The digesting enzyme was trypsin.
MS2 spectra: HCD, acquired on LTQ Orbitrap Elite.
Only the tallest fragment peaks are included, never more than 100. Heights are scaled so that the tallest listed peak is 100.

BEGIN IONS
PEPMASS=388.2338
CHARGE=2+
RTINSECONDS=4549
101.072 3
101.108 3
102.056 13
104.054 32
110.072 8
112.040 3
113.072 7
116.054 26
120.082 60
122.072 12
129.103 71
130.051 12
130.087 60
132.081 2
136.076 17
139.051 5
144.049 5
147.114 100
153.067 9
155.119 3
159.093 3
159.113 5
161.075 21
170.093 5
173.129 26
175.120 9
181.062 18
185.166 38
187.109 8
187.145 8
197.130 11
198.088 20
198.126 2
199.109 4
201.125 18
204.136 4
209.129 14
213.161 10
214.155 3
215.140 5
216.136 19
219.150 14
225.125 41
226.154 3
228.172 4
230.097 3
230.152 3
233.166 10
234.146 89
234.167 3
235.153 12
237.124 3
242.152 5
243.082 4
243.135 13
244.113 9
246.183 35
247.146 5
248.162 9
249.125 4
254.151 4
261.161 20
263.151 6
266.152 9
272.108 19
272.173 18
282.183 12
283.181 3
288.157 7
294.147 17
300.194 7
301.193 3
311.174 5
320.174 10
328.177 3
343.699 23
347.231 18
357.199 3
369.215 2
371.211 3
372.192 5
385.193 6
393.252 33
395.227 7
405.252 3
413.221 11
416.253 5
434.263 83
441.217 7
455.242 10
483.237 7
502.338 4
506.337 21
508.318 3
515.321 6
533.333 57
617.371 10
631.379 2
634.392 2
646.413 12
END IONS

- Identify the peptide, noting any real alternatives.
  [Acetyl]-SLVSLSK - 95%

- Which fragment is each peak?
  - 101.108: Imm-K
- 102.056: a1
- 129.103: y1-H2O
- 130.051: b1
- 130.087: y1-NH3
- 147.114: y1
- 215.140: a2
- 216.136: y2-H2O
- 225.125: b2-H2O
- 234.146: y2
- 243.135: b2
- 282.183: internal-LVS-H2O
- 288.157: internal-SLS
- 300.194: internal-LVS
- 347.231: y3
- 416.253: y4-H2O
- 434.263: y4
- 515.321: y5-H2O
- 533.333: y5
- 646.413: y6

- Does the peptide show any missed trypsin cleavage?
  Count: 0.